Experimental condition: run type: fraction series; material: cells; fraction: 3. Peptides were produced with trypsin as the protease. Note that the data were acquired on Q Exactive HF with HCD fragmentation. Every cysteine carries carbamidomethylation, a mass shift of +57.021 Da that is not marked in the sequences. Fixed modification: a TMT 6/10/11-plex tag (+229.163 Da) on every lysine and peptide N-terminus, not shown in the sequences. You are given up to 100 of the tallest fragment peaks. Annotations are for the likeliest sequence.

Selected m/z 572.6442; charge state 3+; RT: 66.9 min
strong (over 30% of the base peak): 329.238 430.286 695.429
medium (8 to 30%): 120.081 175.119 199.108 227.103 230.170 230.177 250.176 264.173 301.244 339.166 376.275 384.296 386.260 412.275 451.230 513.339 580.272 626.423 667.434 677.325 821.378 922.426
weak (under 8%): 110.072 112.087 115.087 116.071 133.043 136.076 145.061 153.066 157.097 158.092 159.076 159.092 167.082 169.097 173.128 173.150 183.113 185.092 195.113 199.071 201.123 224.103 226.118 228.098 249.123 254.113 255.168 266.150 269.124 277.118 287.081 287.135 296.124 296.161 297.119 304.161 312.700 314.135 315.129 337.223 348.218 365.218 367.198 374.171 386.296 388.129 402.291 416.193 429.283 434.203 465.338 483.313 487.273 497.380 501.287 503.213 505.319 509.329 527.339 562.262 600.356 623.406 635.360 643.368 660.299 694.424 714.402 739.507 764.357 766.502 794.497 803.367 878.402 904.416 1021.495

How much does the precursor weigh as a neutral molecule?
Evaluating 3 × (m/z − 1.00728) gives 1714.911 Da.

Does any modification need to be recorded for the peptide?
No reportable modification.

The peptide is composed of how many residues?
Peptide length = 14 residues.

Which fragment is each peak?
430.286,b2
695.429,b5
329.238,b1
230.170,intact tag
677.325,y5
175.119,y1
667.434,a5
922.426,y8
821.378,y7
451.230,y3
227.103,int(PE)
412.275,b2-18
301.244,a1
580.272,y4
199.108,int(TP)
120.081,immonium F
339.166,y5^2
159.076,int(TG)
764.357,y6
277.118,int(EF)
660.299,y5-17
249.123,int(EF-28)
434.203,y3-17
374.171,y6-17^2
794.497,b6
402.291,a2
266.150,int(PPA)
509.329,b3-18
145.061,int(GS)
527.339,b3
904.416,y8-18
304.161,y2
1021.495,y9
158.092,y1-17
314.135,int(SPE)
766.502,a6
201.123,int(VT)
167.082,int(SP-18)
503.213,int(PEFE)
803.367,y7-18
365.218,int(PPAV)
287.135,y2-17
367.198,int(TPPA)
169.097,int(PA)
195.113,int(PP)
562.262,y4-18
185.092,int(SP)
112.087,immonium R-17
226.118,y3^2
183.113,int(VT-18)
296.161,int(TPP)
173.128,int(VT-28)
296.124,int(SPE-18)
157.097,int(SP-28)

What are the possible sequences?
VTPPAVTGSPEFER - very high, 99%

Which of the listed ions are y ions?
y1, y2, y3, y4, y5, y6, y7, y8 and y9.